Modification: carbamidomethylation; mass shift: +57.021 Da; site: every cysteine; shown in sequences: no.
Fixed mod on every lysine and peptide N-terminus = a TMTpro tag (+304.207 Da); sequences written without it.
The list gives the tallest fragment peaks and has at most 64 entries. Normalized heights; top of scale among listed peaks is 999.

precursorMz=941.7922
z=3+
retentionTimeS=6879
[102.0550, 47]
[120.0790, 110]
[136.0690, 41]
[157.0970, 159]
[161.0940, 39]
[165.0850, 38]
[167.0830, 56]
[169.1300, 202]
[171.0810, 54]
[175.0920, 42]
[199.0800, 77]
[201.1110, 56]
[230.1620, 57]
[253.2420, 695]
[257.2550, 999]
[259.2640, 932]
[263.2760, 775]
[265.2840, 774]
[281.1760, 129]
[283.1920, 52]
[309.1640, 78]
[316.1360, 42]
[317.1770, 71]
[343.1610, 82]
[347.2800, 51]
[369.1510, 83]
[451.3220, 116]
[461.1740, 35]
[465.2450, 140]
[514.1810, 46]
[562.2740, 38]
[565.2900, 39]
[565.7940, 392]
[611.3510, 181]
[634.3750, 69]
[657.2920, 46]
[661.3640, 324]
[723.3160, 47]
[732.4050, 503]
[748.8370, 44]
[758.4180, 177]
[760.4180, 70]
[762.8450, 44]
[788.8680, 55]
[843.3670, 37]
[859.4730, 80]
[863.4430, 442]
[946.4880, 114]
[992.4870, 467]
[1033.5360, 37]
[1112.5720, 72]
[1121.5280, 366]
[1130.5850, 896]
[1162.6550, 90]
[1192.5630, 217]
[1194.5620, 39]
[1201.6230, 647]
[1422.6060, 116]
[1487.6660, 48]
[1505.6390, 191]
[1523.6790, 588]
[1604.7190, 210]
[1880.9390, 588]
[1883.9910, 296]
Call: CPVAMEEADDTVAPSSTFCK (prob. 99%)
Modifications: only the fixed ones; Monoisotopic mass: 2822.3422 Da; Explained intensity: 48%; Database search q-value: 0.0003; Precursor neutral mass: 2822.355 Da; Residues the ladder does not order: P2-V3
Fragment assignments: {"102.0550": "Imm-E", "120.0790": "Imm-F", "343.1610": "int APSS", "451.3220": "y(1)", "465.2450": "b(1)", "565.7940": "y(7)++", "611.3510": "y(2)", "657.2920": "int PVAMEE", "661.3640": "b(3)", "732.4050": "b(4)", "758.4180": "y(3)", "859.4730": "y(4)", "863.4430": "b(5)", "946.4880": "y(5)", "992.4870": "b(6)", "1033.5360": "y(6)", "1112.5720": "y(7)-H2O", "1121.5280": "b(7)", "1130.5850": "y(7)", "1192.5630": "b(8)", "1201.6230": "y(8)", "1422.6060": "b(10)", "1505.6390": "b(11)-H2O", "1523.6790": "b(11)", "1604.7190": "b(12)-H2O"}

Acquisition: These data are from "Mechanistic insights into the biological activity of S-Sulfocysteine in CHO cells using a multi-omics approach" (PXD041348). Sample organism: Cricetulus griseus. Cell pellets lysed in RIPA, reduced/alkylated, on-bead trypsin digestion (KingFisher), TMTpro 16plex labeling, mixed, high-pH reversed-phase fractionation; nanoLC on Aurora C18 column with timsTOF Pro in DDA-PASEF positive mode. Experimental condition: run type: fraction series; strain: CHO-K1 GS; material: cells; extract: tryptic peptides, high pH reversed-phase fraction; fraction: fraction 2. The protease here was trypsin. Acquisition instrument: timsTOF Pro.